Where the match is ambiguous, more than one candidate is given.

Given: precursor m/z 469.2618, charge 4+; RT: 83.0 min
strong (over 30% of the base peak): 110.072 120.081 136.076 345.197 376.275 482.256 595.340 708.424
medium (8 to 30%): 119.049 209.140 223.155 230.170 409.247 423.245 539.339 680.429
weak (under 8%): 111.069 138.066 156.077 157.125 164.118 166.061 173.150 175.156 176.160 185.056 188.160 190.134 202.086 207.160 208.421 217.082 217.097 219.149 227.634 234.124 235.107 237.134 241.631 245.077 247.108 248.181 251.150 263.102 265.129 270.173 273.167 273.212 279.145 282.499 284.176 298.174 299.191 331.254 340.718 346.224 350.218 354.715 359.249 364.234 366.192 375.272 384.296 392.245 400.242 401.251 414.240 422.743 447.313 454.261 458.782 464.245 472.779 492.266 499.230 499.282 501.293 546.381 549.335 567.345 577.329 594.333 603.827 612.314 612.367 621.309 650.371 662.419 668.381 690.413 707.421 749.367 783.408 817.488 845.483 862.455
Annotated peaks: {"376.275": "y1", "539.339": "y2", "270.173": "y2^2", "668.381": "y3", "783.408": "y4", "345.197": "b1", "482.256": "b2", "241.631": "b2^2", "595.340": "b3", "298.174": "b3^2", "708.424": "b4", "354.715": "b4^2", "845.483": "b5", "423.245": "b5^2", "282.499": "b5^3", "472.779": "b6^2", "603.827": "b8^2", "359.249": "y1-NH3", "650.371": "y3-H2O", "464.245": "b2-H2O", "577.329": "b3-H2O", "690.413": "b4-H2O", "414.240": "b5-H2O^2", "454.261": "a2", "567.345": "a3", "680.429": "a4", "817.488": "a5", "209.140": "internal HV-CO", "217.082": "internal DE-CO", "223.155": "internal HL-CO", "235.107": "internal FD-CO", "237.134": "internal HV", "245.077": "internal DE", "251.150": "internal HL", "263.102": "internal FD", "350.218": "internal LHV", "364.234": "internal HLL", "499.230": "internal HVFD", "501.293": "internal HLLH", "110.072": "immonium H", "120.081": "immonium F", "136.076": "immonium Y", "230.170": "tag ion"}
Hits:
  (tmt)-N(deam)HLLHVFDEYK(tmt): confident, 99%
Modified residues: a TMT 6/10/11-plex tag on the N-terminus, deamidation on N1 and a TMT 6/10/11-plex tag on K11; Calculated monoisotopic mass: 1873.0140 Da; Precursor mass error: +2.2 ppm; From protein: Annexin A4 (ANXA4, P09525); Residues: 203-213; Taxon: Homo sapiens

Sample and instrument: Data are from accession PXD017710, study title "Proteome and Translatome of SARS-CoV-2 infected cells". Sample species: Homo sapiens. Conditions of this sample: run type: fraction series; material: cells; fraction: 4. Cleavage enzyme: trypsin. Mass spectrometer: Q Exactive HF. Fragmentation method: HCD.